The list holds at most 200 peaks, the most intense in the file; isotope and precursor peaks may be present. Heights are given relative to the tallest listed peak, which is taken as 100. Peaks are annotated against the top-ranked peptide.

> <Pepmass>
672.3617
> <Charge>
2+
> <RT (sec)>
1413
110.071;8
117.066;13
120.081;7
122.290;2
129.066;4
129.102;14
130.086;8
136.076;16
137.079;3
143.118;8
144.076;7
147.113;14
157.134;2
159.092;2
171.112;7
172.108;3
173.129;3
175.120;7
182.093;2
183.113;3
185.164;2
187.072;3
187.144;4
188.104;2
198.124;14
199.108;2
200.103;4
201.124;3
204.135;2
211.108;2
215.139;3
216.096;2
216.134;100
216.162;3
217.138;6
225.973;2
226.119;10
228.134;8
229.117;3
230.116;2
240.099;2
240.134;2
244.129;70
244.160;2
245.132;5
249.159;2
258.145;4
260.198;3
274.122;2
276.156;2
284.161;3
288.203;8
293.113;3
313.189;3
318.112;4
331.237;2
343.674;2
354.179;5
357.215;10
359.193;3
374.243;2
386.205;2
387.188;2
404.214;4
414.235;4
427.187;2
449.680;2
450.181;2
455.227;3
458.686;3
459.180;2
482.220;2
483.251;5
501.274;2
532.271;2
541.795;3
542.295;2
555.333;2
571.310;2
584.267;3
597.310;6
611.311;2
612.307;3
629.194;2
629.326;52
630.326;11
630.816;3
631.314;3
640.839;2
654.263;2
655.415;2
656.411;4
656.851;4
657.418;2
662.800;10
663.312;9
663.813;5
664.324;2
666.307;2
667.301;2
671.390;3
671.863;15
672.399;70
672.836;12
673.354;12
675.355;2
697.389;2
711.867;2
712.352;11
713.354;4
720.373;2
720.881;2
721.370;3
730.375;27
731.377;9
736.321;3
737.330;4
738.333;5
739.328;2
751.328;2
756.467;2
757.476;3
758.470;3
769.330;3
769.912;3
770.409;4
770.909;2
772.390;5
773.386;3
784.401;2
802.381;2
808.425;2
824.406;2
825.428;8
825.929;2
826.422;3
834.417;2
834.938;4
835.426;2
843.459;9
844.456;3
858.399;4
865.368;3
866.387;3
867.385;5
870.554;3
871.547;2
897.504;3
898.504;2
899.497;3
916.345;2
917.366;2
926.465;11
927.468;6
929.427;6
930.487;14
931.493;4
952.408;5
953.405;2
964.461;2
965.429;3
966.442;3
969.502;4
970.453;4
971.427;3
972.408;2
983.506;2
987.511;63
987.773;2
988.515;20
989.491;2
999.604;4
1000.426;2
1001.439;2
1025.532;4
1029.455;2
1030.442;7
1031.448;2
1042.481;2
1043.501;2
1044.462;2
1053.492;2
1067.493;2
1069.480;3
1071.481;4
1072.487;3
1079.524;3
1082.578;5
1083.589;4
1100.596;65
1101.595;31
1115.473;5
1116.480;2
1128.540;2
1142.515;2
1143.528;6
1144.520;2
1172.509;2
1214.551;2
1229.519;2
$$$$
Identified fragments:
147.113: y(1) +K
276.156: y(2) +E
404.214: y(3) +Q
532.271: y(4) +Q
629.326: y(5) +P
730.375: y(6) +T
843.459: y(7) +I
930.487: y(8) +S
987.511: y(9) +G
1100.596: y(10) +I
244.129: b(2) +(cam)-SV
357.215: b(3) +I
414.235: b(4) +G
129.102: y(1)-H2O
130.086: y(1)-NH3
258.145: y(2)-H2O
386.205: y(3)-H2O
387.188: y(3)-NH3
611.311: y(5)-H2O
969.502: y(9)-H2O
1082.578: y(10)-H2O
541.795: y(10)-H2O++
226.119: b(2)-H2O
483.251: b(5)-H2O
697.389: b(7)-H2O
117.066: a(1)
216.134: a(2)
143.118: int IG-CO
171.112: int IG
173.129: int SI-CO
183.113: int SI-H2O
187.144: int IT-CO
199.108: int TP
201.124: int SI
215.139: int IT
354.179: int PQQ
359.193: int GSIT
455.227: int TPQQ
217.138: a(2) M+1
245.132: b(2) M+1
542.295: y(10)-H2O++ M+1
630.326: y(5) M+1
731.377: y(6) M+1
844.456: y(7) M+1
931.493: y(8) M+1
988.515: y(9) M+1
1083.589: y(10)-H2O M+1
1101.595: y(10) M+1
Likeliest peptide: (cam)-SVIGSITPQQEK
Estimated confidence: 60%
Other candidates: -

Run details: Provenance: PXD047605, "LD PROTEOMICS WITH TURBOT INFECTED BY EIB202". Organism of origin: Scophthalmus maximus. Protease used: trypsin. Instrument: Q Exactive HF, HCD.